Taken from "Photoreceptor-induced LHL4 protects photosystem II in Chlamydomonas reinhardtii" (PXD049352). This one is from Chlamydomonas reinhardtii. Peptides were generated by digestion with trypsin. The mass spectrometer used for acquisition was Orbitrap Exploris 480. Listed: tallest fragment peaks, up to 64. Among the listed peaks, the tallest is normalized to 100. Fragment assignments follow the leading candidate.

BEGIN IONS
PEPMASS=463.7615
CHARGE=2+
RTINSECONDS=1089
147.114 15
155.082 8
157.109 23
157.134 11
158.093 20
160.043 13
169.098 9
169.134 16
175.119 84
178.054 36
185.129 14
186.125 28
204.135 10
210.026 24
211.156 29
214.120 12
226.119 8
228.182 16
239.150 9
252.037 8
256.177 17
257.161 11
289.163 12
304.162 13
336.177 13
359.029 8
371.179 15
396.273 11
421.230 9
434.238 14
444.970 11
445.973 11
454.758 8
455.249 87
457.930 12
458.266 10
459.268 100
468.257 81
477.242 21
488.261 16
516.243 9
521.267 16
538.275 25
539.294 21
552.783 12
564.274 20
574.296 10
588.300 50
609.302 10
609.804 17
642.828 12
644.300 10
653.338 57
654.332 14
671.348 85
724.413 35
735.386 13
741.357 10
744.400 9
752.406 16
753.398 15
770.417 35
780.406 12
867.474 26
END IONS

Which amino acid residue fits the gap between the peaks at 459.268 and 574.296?
Peak-to-peak difference 115.028; matches aspartate (D), residue mass 115.027.

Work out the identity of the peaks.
[(459.268, "y4"), (455.249, "precursor-17(2+)"), (671.348, "y6"), (175.119, "y1"), (468.257, "b4"), (653.338, "b6"), (724.413, "a7"), (770.417, "y7"), (186.125, "internal-NV-28"), (157.109, "y1-18"), (539.294, "b5"), (158.093, "y1-17"), (256.177, "b2"), (752.406, "b7"), (228.182, "a2"), (735.386, "b7-17"), (336.177, "y6(2+)"), (214.120, "internal-NV"), (257.161, "y2-17"), (574.296, "y5"), (239.150, "b2-17"), (454.758, "precursor-18(2+)"), (226.119, "b4-17(2+)")]

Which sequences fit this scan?
RVPDANVR - 0.99

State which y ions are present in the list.
y1, y4, y5, y6 and y7.